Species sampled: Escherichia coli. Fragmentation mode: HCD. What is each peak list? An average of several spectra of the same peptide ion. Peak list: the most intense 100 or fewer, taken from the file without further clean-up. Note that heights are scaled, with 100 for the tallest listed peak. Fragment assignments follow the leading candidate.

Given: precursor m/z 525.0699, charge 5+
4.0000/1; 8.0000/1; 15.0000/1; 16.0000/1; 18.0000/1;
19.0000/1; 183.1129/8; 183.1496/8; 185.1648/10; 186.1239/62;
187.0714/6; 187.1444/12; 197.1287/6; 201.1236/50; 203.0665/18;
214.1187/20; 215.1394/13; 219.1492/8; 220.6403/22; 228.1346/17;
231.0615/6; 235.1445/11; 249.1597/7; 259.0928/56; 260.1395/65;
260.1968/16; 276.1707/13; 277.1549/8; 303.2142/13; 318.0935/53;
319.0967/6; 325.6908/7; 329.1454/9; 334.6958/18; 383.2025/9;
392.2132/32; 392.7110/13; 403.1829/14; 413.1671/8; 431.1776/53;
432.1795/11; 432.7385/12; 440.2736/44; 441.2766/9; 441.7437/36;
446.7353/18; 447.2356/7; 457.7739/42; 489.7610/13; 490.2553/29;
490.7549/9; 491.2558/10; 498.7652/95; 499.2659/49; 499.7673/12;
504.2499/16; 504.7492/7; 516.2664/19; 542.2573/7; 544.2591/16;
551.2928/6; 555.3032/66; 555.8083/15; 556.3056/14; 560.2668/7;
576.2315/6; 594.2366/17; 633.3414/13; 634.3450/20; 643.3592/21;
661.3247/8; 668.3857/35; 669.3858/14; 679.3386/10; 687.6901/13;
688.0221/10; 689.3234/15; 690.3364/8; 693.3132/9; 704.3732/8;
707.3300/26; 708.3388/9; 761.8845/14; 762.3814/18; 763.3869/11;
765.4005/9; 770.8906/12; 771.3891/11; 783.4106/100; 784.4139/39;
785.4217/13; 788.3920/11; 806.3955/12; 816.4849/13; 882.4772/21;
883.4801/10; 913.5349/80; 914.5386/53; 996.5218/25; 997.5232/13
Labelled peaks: 303.21 (y2 +KR), 440.27 (y3 +H), 220.64 (y3^2), 555.30 (y4 +D), 668.39 (y5 +I), 334.70 (y5^2), 783.41 (y6 +D), 392.21 (y6^2), 882.48 (y7 +V), 441.74 (y7^2), 996.52 (y8 +N), 498.77 (y8^2), 634.35 (y11^2 +GTI), 770.89 (y14^2 +DAS), 201.12 (b2 +IS), 431.18 (b4 +DD), 544.26 (b5 +L), 707.33 (b6 +Y), 806.40 (b7 +V), 325.69 (y5-18^2), 765.40 (y6-18), 383.20 (y6-18^2), 432.74 (y7-18^2), 489.76 (y8-18^2), 490.26 (y8-17^2), 704.37 (y13-18^2), 761.88 (y14-18^2), 762.38 (y14-17^2), 183.11 (b2-18), 413.17 (b4-18), 403.18 (a4), 516.27 (a5), 679.34 (a6), 186.12 (int(NV-28)), 187.07 (int(DA)), 187.14 (int(TI-28)), 197.13 (int(TI-18)), 203.07 (int(SD)), 214.12 (int(NV)), 215.14 (int(TI)), 228.13 (int(IN)), 231.06 (int(DD)), 249.16 (int(LY-28)), 276.17 (int(FK)), 277.15 (int(LY)), 318.09 (int(SDD)), 329.15 (int(NVD)), 491.26 (int(DLYV)), 319.10 (int(SDD) 13C), 392.71 (y6^2 13C), 432.18 (b4 13C), 441.28 (y3 13C), 490.75 (y8-17^2 13C), 499.27 (y8^2 13C), 499.77 (y8^2 13C2), 556.31 (y4 13C), 669.39 (y5 13C), 708.34 (b6 13C), 771.39 (y14^2 13C), 784.41 (y6 13C), 785.42 (y6 13C2), 883.48 (y7 13C), 997.52 (y8 13C)
Putative peptide: ISDDLYVFKDASGTINVDIDHKR (confidence 99%)
Formula: C115H181N31O39
Share of listed intensity explained: 70%
Cleavages seen: 14 of 22
Order not shown by the fragments: I1-S2, F8-K9, D10-S12, G13-I15, K22-R23